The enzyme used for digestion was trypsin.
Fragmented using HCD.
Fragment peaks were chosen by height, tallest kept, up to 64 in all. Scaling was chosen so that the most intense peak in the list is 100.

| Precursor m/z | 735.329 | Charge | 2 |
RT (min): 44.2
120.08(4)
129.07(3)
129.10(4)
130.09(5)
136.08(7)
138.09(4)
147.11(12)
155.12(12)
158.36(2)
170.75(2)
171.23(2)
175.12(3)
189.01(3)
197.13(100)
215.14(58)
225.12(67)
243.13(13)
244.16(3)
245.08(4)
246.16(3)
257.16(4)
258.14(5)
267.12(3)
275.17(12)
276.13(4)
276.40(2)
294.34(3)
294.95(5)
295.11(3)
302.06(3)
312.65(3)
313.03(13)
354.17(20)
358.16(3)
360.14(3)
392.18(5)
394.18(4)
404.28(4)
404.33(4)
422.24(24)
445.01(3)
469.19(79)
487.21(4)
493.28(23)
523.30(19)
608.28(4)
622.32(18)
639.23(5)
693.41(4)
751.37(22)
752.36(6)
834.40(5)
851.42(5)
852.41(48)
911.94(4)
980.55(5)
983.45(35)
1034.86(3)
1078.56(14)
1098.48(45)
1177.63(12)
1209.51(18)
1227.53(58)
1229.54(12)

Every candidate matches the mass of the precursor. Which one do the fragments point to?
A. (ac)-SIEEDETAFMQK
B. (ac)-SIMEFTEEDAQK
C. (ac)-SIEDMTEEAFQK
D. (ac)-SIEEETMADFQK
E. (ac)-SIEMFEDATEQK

(ac)-SIEDMTEEAFQK, labeled C.

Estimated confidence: very high
Fragment ions:
y1 147.11
y2 275.17
y3 422.24
y4 493.28
y5 622.32
y6 751.37
y7 852.41
y8 983.45
y9 1098.48
y10 1227.53
b2 243.13
b4 487.21
y1-H2O 129.10
y1-NH3 130.09
y2-H2O 257.16
y2-NH3 258.14
y7-H2O 834.40
y10-H2O 1209.51
b2-H2O 225.12
b3-H2O 354.17
b4-H2O 469.19
a2 215.14
ED internal 245.08
FQ internal 276.13
IED internal 358.16
TEE internal 360.14
imm F 120.08